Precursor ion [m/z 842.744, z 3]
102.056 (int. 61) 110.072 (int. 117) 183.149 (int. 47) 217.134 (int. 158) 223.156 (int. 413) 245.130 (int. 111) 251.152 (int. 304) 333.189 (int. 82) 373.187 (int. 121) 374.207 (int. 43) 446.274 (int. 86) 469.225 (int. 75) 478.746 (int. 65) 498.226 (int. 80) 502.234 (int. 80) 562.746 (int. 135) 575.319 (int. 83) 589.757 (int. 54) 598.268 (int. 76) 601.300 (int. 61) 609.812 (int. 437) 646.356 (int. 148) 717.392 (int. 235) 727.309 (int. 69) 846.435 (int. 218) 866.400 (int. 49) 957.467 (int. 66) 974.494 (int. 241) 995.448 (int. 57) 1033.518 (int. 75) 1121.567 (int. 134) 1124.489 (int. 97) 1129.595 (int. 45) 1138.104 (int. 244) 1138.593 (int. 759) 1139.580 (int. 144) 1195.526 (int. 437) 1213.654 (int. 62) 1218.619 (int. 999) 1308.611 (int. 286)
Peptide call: MVHTPWNEEAIPFQEAAEIGTR
Probability correct: 0.99
Formula: C112H168N30O35S
Theoretical neutral mass: 2525.2009 Da
Protein match: Stage IV sporulation protein A (DEACI_2607, A0A8S0Y3G1)
Protein positions: 119-140
Taxon: Acididesulfobacillus acetoxydans
Precursor neutral mass: 2525.210 Da
Order not fixed by the main ion series: M1-T4, P5-N7, G20-R22
Labelled peaks:
102.056 (int. 61) [imm(E)] 110.072 (int. 117) [imm(H)] 183.149 (int. 47) [?] 217.134 (int. 158) [int PF-CO] 223.156 (int. 413) [?] 245.130 (int. 111) [int PF] 251.152 (int. 304) [?] 333.189 (int. 82) [y(3)] 373.187 (int. 121) [int PFQ] 374.207 (int. 43) [?] 446.274 (int. 86) [y(4)] 469.225 (int. 75) [b(4)] 478.746 (int. 65) [y(9)-H2O(2+)] 498.226 (int. 80) [b(8)(2+)] 502.234 (int. 80) [int PFQE] 562.746 (int. 135) [b(9)(2+)] 575.319 (int. 83) [y(5)] 589.757 (int. 54) [b(10)-NH3(2+)] 598.268 (int. 76) [b(10)(2+)] 601.300 (int. 61) [y(11)-NH3(2+)] 609.812 (int. 437) [y(11)(2+)] 646.356 (int. 148) [y(6)] 717.392 (int. 235) [y(7)] 727.309 (int. 69) [int PWNEEA] 846.435 (int. 218) [y(8)] 866.400 (int. 49) [b(7)] 957.467 (int. 66) [y(9)-NH3] 974.494 (int. 241) [y(9)] 995.448 (int. 57) [b(8)] 1033.518 (int. 75) [?] 1121.567 (int. 134) [y(10)] 1124.489 (int. 97) [b(9)] 1129.595 (int. 45) [?] 1138.104 (int. 244) [?] 1138.593 (int. 759) [?] 1139.580 (int. 144) [?] 1195.526 (int. 437) [b(10)] 1213.654 (int. 62) [?] 1218.619 (int. 999) [y(11)] 1308.611 (int. 286) [b(11)]

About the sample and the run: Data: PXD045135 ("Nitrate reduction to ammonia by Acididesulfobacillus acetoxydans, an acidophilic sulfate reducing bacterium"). The analysed material came from Acididesulfobacillus acetoxydans. The sample: strain: DSM 29876; material: cells; medium: anoxic basal medium with glycerol and yeast extract; time: mid-exponential phase; treatment: sulfate as electron acceptor (20 mM sulfate). Proteins were digested with trypsin. Mass spectrometer Orbitrap Exploris 480, fragmentation HCD.